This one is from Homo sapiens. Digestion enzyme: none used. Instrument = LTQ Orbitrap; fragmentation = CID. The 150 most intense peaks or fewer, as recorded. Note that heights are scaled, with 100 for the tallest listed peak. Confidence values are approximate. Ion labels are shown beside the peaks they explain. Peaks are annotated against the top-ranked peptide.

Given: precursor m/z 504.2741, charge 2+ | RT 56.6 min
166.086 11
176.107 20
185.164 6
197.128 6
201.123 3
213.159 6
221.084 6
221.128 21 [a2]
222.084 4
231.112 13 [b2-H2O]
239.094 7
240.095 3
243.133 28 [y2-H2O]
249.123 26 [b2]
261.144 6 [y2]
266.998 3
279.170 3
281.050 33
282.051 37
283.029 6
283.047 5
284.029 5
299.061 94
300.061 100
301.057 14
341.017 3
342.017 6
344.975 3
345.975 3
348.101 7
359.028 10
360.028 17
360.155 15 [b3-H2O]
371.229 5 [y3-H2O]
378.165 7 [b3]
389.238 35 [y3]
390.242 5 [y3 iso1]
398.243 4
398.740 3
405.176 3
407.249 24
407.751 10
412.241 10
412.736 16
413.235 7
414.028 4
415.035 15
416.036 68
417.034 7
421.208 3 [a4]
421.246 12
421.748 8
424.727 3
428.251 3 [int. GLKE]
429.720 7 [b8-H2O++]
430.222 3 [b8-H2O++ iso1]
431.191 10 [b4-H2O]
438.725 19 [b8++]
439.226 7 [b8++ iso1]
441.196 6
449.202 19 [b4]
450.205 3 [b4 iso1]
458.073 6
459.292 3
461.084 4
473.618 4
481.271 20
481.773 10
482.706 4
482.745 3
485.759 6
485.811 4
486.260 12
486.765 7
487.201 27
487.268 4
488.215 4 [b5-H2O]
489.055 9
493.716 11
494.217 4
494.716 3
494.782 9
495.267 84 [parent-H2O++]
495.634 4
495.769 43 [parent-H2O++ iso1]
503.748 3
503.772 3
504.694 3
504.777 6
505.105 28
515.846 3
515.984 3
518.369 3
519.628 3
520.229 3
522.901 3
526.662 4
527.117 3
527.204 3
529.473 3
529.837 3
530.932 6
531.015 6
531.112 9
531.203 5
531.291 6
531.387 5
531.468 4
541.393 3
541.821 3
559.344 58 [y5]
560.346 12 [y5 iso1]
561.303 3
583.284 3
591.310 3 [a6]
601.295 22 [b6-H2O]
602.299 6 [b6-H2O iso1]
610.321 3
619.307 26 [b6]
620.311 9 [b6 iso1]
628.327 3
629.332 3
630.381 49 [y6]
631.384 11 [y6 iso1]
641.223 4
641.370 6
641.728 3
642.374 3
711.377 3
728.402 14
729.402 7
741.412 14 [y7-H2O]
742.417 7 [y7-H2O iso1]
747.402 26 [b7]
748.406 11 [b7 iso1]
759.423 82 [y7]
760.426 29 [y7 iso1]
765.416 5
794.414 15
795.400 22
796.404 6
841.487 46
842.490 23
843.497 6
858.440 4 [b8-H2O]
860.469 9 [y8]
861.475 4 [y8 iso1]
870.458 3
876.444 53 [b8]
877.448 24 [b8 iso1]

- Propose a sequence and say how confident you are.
  FTEAGLKEL (0.99)
Further peaks fit a co-eluting peptide: VLSRANSLF (2+, m/z 503.79): y1 166.086, b2 213.159, y2 279.170, b6 641.370, b7 728.402, y7 794.414, b8 841.487